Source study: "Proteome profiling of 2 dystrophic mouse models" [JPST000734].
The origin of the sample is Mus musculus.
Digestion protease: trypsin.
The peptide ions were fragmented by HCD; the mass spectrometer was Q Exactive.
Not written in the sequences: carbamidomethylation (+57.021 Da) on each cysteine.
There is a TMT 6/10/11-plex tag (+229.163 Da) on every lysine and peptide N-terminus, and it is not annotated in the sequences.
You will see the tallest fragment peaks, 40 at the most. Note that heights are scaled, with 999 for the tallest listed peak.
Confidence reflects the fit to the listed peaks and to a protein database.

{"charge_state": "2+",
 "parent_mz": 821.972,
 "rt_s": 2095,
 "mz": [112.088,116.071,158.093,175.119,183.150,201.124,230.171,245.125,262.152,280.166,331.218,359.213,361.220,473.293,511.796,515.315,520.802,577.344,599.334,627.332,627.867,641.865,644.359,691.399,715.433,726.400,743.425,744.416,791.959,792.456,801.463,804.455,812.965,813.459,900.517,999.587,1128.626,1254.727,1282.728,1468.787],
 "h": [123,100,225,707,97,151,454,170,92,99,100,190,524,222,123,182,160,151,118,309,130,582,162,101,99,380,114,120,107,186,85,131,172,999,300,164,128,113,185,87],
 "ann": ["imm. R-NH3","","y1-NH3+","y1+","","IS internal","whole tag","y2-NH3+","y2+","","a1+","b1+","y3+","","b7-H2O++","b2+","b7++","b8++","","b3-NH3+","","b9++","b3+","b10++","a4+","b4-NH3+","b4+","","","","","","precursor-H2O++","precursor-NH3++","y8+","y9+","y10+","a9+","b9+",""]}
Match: EREVPISLEVSR, 99%
Mods: only the fixed ones
Formula: C68[13C]4H124N19[15N]O23
Monoisotopic mass: 1641.9253 Da
Intensity explained: 83%
Bond coverage: 9 of 11
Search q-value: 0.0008
Species: Mus musculus
Residues the ladder does not order: P5-S7